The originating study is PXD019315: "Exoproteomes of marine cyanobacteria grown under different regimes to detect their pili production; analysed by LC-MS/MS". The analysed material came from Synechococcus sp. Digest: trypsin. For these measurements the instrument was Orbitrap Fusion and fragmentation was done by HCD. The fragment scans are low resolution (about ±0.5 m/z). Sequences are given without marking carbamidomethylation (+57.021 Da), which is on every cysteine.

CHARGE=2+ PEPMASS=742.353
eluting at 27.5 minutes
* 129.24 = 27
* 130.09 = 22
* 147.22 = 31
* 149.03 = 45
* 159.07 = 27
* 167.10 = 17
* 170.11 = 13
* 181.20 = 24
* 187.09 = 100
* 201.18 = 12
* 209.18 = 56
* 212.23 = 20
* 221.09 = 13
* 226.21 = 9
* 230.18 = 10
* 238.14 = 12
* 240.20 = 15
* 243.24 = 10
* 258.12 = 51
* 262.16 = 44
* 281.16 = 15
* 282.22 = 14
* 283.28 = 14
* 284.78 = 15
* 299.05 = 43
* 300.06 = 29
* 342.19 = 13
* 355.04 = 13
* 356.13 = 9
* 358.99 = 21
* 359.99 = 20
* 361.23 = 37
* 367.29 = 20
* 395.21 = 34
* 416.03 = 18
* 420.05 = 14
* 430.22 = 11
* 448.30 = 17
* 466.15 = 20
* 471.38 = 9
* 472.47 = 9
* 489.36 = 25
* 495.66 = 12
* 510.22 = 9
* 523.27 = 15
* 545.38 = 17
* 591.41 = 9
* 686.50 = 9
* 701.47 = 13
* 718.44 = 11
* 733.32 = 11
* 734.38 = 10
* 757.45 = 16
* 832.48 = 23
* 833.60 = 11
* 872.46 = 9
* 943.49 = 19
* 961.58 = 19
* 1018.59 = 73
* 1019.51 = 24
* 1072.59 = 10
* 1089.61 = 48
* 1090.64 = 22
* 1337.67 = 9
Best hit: (pyro)-QPGEAGENQTKVDK
ID confidence: 99%
Share of listed intensity explained: 49%
Backbone bonds with an ion: 10 of 13
Residues whose order the peaks leave open: Q1-P2, G3-E4, Q9-T10
Identified fragments:
147.22: y_1
262.16: y_2
361.23: y_3
489.36: y_4
718.44: y_6
832.48: y_7
961.58: y_8
1018.59: y_9
1089.61: y_10
545.38: y_10(2+)
209.18: b_2
395.21: b_4
466.15: b_5
523.27: b_6
1337.67: b_13
129.24: y_1-H2O
471.38: y_4-H2O
701.47: y_6-NH3
943.49: y_8-H2O
1072.59: y_10-NH3
448.30: b_5-H2O
181.20: a_2
238.14: a_3
367.29: a_4
733.32: precursor-H2O(2+)
833.60: y_7 M+1
1019.51: y_9 M+1
1090.64: y_10 M+1